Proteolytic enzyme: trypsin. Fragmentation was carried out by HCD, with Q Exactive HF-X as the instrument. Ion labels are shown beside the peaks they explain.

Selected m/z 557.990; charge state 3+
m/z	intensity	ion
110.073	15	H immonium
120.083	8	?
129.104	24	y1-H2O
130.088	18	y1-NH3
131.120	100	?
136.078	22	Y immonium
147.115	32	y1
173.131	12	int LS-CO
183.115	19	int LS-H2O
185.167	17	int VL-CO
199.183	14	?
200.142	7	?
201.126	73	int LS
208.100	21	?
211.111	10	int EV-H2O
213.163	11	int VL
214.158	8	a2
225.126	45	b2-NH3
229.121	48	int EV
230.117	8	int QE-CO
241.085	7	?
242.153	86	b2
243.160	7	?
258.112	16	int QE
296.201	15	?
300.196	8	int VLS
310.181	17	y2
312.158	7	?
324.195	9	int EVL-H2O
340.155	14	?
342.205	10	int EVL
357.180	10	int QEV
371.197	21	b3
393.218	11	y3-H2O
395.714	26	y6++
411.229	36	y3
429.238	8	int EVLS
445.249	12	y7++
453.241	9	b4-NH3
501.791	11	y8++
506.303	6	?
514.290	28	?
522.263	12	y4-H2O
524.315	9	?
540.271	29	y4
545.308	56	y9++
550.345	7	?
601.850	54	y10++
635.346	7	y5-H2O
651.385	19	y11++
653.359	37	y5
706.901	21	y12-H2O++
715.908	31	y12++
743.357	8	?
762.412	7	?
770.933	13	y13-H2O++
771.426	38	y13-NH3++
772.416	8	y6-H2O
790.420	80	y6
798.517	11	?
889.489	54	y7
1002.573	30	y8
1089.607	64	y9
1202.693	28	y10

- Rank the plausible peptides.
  {"LQEVLSLVHLETYK": "99%"}

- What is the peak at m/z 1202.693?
  At m/z 1202.693 the ion is y10, which denotes the last 10 residues (LSLVHLETYK), charge 1+.

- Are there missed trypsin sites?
  Missed cleavages: none.

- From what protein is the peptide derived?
  ABC transporter ATP-binding protein (KIJ12_06115, A0A9Q3SVV4, Leuconostoc gasicomitatum), residues 114 to 127 (other genes whose proteins hold it: 1).

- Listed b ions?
  b2 and b3.